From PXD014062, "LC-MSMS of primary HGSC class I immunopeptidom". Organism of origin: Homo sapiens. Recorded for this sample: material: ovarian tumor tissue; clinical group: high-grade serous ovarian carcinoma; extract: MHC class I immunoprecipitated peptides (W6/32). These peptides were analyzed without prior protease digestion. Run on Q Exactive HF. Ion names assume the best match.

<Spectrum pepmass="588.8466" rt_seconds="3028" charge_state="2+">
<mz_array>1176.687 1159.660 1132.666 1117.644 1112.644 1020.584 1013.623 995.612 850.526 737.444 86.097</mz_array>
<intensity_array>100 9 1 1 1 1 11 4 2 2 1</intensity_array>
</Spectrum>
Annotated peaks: y_8+ (1020.584) | b_8+ (995.612) | b_6-NH3+ (737.444) | b_7-NH3+ (850.526) | prec+ (1176.687) | immonium L/I (86.097)
Leading candidate: RQIRTVIQY, 0.90
Intensity explained: 83%; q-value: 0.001; Protein: CTD nuclear envelope phosphatase 1 (CTDNEP1, O95476); Residues: 30-38; Precursor neutral mass: 1175.679 Da